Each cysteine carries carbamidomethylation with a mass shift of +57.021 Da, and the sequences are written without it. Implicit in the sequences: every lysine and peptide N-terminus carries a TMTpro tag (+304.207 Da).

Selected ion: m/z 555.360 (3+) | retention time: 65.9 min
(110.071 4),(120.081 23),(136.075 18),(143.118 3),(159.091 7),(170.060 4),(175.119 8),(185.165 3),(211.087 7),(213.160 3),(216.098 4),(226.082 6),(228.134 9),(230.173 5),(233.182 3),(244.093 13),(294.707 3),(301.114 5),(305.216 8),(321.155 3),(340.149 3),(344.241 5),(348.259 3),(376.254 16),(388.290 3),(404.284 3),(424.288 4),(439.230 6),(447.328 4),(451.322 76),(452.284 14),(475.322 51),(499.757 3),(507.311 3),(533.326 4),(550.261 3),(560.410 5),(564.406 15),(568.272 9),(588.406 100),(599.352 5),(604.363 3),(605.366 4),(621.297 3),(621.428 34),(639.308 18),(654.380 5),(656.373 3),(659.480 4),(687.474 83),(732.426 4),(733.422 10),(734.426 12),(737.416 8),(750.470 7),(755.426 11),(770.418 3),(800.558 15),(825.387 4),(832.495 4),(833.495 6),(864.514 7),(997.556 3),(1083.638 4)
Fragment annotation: 588.41 b3, 687.47 b4, 451.32 y1, 475.32 b2, 621.43 y3, 376.25 b1, 564.41 y2, 800.56 b5, 244.09 internal NE, 228.13 internal LN, 305.22 intact tag, 750.47 y4, 864.51 y5, 226.08 internal NE-H2O, 301.11 internal NEG, 560.41 a3, 659.48 a4, 447.33 a2, 216.10 internal NE-CO, 1083.64 b8-NH3, 213.16 internal VI, 348.26 a1, 185.17 internal VI-CO
Sequence: AVIVLNEGIK
Match confidence: 99%
Monoisotopic mass: 1663.0529 Da | Intensity explained: 65% | Bond coverage: 9 of 9 | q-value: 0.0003 | Protein: Carboxypeptidase D (CPD, O75976) | Protein positions: 1230-1239

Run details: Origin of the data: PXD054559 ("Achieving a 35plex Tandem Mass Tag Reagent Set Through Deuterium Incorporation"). Taxon: Homo sapiens. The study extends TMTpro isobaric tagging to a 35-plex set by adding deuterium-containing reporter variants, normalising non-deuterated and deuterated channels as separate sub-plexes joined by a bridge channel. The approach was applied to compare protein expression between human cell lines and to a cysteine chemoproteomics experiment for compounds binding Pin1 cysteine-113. Experimental condition: material: cells. Protease for the digest: trypsin. Fragmentation was done with HCD.